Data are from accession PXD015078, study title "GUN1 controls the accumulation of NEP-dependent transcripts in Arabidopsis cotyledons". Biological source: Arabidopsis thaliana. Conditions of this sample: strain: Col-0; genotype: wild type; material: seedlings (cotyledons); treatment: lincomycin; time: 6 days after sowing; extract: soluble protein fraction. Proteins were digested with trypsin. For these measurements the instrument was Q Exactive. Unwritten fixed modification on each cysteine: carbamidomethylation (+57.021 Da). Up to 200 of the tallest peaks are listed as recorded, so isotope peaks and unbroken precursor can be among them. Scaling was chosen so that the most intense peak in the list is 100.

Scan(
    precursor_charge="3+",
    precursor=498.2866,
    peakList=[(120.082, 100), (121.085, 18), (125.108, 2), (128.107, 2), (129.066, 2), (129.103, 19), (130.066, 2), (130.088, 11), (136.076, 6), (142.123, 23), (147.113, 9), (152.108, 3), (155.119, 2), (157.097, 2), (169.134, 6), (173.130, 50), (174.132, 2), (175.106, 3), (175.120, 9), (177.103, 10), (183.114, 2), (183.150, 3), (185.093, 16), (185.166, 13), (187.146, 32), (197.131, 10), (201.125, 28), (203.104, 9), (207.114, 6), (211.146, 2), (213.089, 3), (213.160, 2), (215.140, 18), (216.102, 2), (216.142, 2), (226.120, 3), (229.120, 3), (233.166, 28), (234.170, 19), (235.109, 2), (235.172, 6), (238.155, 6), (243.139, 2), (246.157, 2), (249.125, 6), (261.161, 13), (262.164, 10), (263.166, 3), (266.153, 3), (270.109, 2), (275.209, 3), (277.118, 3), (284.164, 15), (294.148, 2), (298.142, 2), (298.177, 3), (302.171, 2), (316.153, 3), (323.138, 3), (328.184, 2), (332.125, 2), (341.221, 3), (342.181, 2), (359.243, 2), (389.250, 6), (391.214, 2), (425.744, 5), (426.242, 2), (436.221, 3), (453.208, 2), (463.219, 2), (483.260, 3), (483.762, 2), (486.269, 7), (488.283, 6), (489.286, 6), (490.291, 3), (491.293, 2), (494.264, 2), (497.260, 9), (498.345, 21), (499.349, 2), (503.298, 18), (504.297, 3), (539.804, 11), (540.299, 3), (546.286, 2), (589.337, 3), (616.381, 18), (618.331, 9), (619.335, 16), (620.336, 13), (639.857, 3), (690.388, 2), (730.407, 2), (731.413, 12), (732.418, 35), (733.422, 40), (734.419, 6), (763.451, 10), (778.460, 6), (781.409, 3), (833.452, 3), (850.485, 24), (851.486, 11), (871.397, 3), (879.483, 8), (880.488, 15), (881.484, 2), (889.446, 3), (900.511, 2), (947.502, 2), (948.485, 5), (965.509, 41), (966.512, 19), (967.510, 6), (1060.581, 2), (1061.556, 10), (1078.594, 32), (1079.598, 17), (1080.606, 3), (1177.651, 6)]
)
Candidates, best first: {"ITTVLDSFLNNKK": "99%"}
Modified residues: none; Formula: C67H113N17O21; Calculated mass: 1491.8297 Da; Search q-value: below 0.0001; Measured neutral mass: 1491.838 Da
Ion assignments:
- 147.113: y1
- 275.209: y2
- 389.250: y3
- 503.298: y4
- 616.381: y5
- 763.451: y6
- 850.485: y7
- 425.744: y7²⁺
- 965.509: y8
- 483.260: y8²⁺
- 1078.594: y9
- 539.804: y9²⁺
- 1177.651: y10
- 589.337: y10²⁺
- 639.857: y11²⁺
- 690.388: y12²⁺
- 215.140: b2
- 730.407: b7
- 129.103: y1-H2O
- 130.088: y1-NH3
- 486.269: y4-NH3
- 833.452: y7-NH3
- 947.502: y8-H2O
- 948.485: y8-NH3
- 1060.581: y9-H2O
- 1061.556: y9-NH3
- 197.131: b2-H2O
- 298.177: b3-H2O
- 187.146: a2
- 173.130: internal-TV-CO
- 183.114: internal-TV-H2O
- 185.093: internal-TT-H2O
- 185.166: internal-VL-CO
- 201.125: internal-TV
- 203.104: internal-TT
- 207.114: internal-SF-CO
- 213.160: internal-VL
- 229.120: internal-LD
- 233.166: internal-FL-CO
- 235.109: internal-SF
- 261.161: internal-FL
- 284.164: internal-TTV-H2O
- 298.142: internal-LDS-H2O
- 302.171: internal-TTV
- 316.153: internal-LDS
- 342.181: internal-LNN
- 463.219: internal-LDSF
- 120.082: F immonium
- 121.085: F immonium M+1
- 174.132: internal-TV-CO M+1
- 216.142: b2 M+1
- 426.242: y7²⁺ M+1
- 483.762: y8²⁺ M+1
- 504.297: y4 M+1
- 851.486: y7 M+1
- 966.512: y8 M+1
- 967.510: y8 M+2
- 1079.598: y9 M+1
- 1080.606: y9 M+2